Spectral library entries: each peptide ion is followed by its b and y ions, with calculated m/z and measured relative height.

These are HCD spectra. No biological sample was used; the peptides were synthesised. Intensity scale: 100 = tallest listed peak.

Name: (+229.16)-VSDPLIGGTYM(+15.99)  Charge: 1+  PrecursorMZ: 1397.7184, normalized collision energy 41
166.053 : 3% y1
329.117 : 2% y2
329.239 : 23% b1
416.271 : 16% b2
531.298 : 100% b3
628.350 : 17% b4
741.434 : 18% b5
854.518 : 4% b6
911.540 : 2% b7
968.561 : 1% b8

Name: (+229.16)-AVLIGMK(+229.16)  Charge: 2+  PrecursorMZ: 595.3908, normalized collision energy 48
301.207 : 100% b1
376.276 : 23% y1
400.276 : 83% b2
507.316 : 6% y2
513.360 : 39% b3
564.338 : 21% y3
626.444 : 6% b4
677.422 : 7% y4
683.465 : 5% b5
790.506 : 3% y5
889.574 : 1% y6

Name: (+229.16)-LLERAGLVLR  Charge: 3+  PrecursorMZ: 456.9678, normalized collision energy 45
175.119 : 100% y1
288.203 : 15% y2
343.254 : 71% b1
371.245 : 10% b4++
387.271 : 17% y3
392.761 : 8% y7++
406.763 : 2% b5++
435.274 : 22% b6++
456.338 : 42% b2
491.816 : 12% b7++
500.355 : 7% y4
513.825 : 5% y9++
541.350 : 3% b8++
557.377 : 33% y5
585.381 : 22% b3
628.414 : 31% y6
869.541 : 4% b6
982.625 : 4% b7

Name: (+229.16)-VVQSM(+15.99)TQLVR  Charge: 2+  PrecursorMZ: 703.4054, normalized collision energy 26
175.119 : 79% y1
274.187 : 5% y2
329.239 : 100% b1
387.271 : 5% y3
428.307 : 46% b2
515.330 : 14% y4
556.366 : 33% b3
616.378 : 15% y5
643.398 : 14% b4
763.413 : 3% y6
790.433 : 9% b5
850.445 : 21% y7
891.481 : 6% b6
978.504 : 32% y8
1019.539 : 17% b7
1077.572 : 70% y9
1132.623 : 16% b8
1231.692 : 28% b9

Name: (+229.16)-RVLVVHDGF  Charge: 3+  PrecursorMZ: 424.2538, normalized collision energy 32
166.086 : 28% y1
193.639 : 3% b1++
223.108 : 9% y2
299.716 : 4% b3++
349.250 : 22% b4++
386.271 : 4% b1
398.784 : 100% b5++
467.313 : 22% b6++
475.194 : 3% y4
524.827 : 17% b7++
553.338 : 11% b8++
598.424 : 4% b3
697.492 : 22% b4
796.561 : 26% b5

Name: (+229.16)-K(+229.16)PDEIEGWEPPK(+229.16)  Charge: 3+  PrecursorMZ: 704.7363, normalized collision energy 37
237.168 : 10% y2++
285.694 : 33% y3++
294.218 : 7% b1++
376.276 : 55% y1
400.258 : 57% b3++
464.779 : 41% b4++
473.328 : 65% y2
521.321 : 16% b5++
570.381 : 100% y3
585.842 : 34% b6++
587.428 : 27% b1
614.353 : 54% b7++
699.424 : 10% y4
707.393 : 18% b8++
771.914 : 31% b9++
799.508 : 10% b3
820.440 : 2% b10++
885.503 : 2% y5
928.550 : 8% b4
942.525 : 7% y6
1041.635 : 4% b5
1071.567 : 4% y7
1170.677 : 6% b6
1184.651 : 1% y8
1227.698 : 11% b7
1313.694 : 2% y9
1413.778 : 5% b8
1525.774 : 2% y11
1542.820 : 6% b9

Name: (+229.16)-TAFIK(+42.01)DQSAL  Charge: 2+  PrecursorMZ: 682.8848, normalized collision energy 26
132.102 : 9% y1
203.139 : 15% y2
290.171 : 11% y3
331.218 : 3% b1
402.255 : 6% b2
416.760 : 77% b5++
418.230 : 4% y4
474.274 : 21% b6++
533.257 : 2% y5
538.303 : 12% b7++
549.323 : 28% b3
581.819 : 75% b8++
662.407 : 100% b4
703.362 : 2% y6
832.513 : 76% b5
947.540 : 36% b6
1075.599 : 16% b7
1162.631 : 7% b8
1233.668 : 2% b9

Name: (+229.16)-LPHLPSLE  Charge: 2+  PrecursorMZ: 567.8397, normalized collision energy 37
148.060 : 9% y1
261.145 : 27% y2
343.254 : 64% b1
345.729 : 25% b4++
348.177 : 8% y3
394.255 : 4% b5++
437.771 : 12% b6++
440.307 : 18% b2
445.229 : 38% y4
494.313 : 1% b7++
558.313 : 4% y5
577.366 : 100% b3
690.450 : 38% b4
792.425 : 2% y7

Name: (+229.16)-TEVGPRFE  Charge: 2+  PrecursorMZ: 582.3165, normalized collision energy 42
148.060 : 13% y1
295.129 : 22% y2
331.218 : 27% b1
435.256 : 43% b6++
451.230 : 2% y3
460.260 : 100% b2
508.790 : 4% b7++
548.283 : 10% y4
559.329 : 52% b3
605.304 : 21% y5
616.350 : 85% b4
704.373 : 45% y6
713.403 : 5% b5
833.415 : 17% y7

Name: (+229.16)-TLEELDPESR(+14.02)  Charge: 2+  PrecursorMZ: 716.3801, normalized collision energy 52
189.135 : 79% y1
276.167 : 100% y2
309.148 : 1% y5++
331.218 : 68% b1
405.209 : 3% y3
444.302 : 26% b2
502.262 : 63% y4
573.345 : 40% b3
702.387 : 21% b4
815.471 : 2% b5
930.498 : 4% b6

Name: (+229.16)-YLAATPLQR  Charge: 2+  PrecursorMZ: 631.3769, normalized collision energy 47
175.119 : 100% y1
303.178 : 18% y2
393.234 : 96% b1
416.262 : 4% y3
506.318 : 70% b2
513.314 : 35% y4
577.355 : 97% b3
614.362 : 6% y5
648.392 : 78% b4
685.399 : 9% y6
749.440 : 39% b5
756.436 : 15% y7
869.520 : 13% y8

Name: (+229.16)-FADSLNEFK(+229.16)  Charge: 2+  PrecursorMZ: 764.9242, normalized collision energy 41
376.276 : 37% y1
377.239 : 49% b1
448.276 : 23% b2
523.344 : 33% y2
563.303 : 100% b3
650.335 : 43% b4
652.387 : 13% y3
763.419 : 16% b5
766.430 : 15% y4
877.462 : 22% b6
879.514 : 5% y5
966.546 : 13% y6
1006.504 : 14% b7
1081.573 : 3% y7
1152.610 : 5% y8
1153.573 : 4% b8

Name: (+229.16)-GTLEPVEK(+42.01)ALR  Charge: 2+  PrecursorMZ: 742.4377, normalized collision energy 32
175.119 : 77% y1
287.192 : 20% b1
288.203 : 8% y2
388.239 : 24% b2
501.323 : 31% b3
529.346 : 32% y4
563.321 : 14% b8++
630.366 : 100% b4
826.487 : 24% b6
854.509 : 96% y7
955.530 : 31% b7
983.552 : 18% y8
1096.636 : 13% y9
1125.635 : 15% b8
1196.672 : 14% b9
1197.684 : 21% y10
1309.756 : 16% b10